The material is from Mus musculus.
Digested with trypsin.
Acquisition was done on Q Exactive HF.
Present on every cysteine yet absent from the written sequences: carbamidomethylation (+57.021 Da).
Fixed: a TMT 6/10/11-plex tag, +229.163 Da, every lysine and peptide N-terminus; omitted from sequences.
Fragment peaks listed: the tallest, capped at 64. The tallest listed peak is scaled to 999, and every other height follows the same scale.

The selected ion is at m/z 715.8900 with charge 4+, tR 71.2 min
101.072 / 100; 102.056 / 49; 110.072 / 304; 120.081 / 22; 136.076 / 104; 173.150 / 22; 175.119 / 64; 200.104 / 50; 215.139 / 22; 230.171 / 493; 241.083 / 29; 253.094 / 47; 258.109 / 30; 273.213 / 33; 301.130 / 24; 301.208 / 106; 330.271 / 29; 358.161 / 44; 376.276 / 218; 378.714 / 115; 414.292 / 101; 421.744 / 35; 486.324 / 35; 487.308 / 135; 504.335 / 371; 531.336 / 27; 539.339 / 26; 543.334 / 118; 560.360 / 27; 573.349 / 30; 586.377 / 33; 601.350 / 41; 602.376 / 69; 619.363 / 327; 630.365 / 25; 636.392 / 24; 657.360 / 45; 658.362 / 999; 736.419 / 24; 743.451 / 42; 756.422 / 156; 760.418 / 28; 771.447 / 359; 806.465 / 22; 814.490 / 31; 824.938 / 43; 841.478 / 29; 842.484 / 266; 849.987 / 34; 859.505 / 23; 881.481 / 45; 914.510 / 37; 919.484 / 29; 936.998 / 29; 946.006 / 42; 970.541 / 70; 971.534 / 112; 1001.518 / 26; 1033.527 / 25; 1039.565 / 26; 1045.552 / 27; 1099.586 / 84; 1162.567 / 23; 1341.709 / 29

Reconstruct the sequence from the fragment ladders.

Precursor m/z 715.8900 at 4+ works out to 2859.531 Da neutral mass.

In the y series, reading runs from the C-terminus and begins at water plus a proton (19.018):
y1 376.276: +357.258 = K(+229.16)
y2 504.335: +128.059 = Q
y3 619.363: +115.028 = D
y4 756.422: +137.059 = H
y5 919.484: +163.062 = Y
y6 1033.527: +114.043 = N
y7 1162.567: +129.040 = E
What remains between the final y ion and the whole peptide (MH+)? 1697.97 = a stretch that the mass alone does not identify

b ions, from the N-terminus, starting at a proton (1.007):
b1 301.208: +300.201 = A with the terminal +229.16
b2 414.292: +113.084 = L/I
b3 543.334: +129.042 = E
b4 658.362: +115.028 = D
b5 771.447: +113.085 = L/I
b6 842.484: +71.037 = A
b7 970.541: +128.057 = Q
b8 1099.586: +129.045 = E
b10 1341.709: +242.123 = perhaps E + L/I (order unknown)

Joining the ladders at b 1341.709 and y 1162.567: 357.27 = K(+229.16)

Together the steps give ALEDLAQE[gap 242.123]KENYHDQK, with each open stretch written as its mass. L = Leu or Ile.

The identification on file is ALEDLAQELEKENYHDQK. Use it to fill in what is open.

242.123 Da is LE, whose residues add up to 242.127.
Whole peptide: calculated 2859.522 Da, measured 2859.531.

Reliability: 99%
Assignments: 376.276 y1, 504.335 y2, 619.363 y3, 756.422 y4, 378.714 y4(2+), 919.484 y5, 1033.527 y6, 1162.567 y7, 760.418 y8(2+), 824.938 y9(2+), 881.481 y10(2+), 946.006 y11(2+), 1045.552 y13(2+), 301.208 b1, 414.292 b2, 543.334 b3, 658.362 b4, 771.447 b5, 842.484 b6, 970.541 b7, 1099.586 b8, 1341.709 b10, 849.987 b11(2+), 914.510 b12(2+), 971.534 b13(2+), 486.324 y2-H2O, 487.308 y2-NH3, 601.350 y3-H2O, 936.998 y11-H2O(2+), 1001.518 y12-NH3(2+), 841.478 b11-NH3(2+), 273.213 a1, 630.365 a4, 743.451 a5, 814.490 a6, 200.104 internal-AQ, 253.094 internal-HD, 258.109 internal-QE, 301.130 internal-YH, 358.161 internal-LED, 101.072 immonium Q, 102.056 immonium E, 110.072 immonium H, 136.076 immonium Y, 230.171 whole tag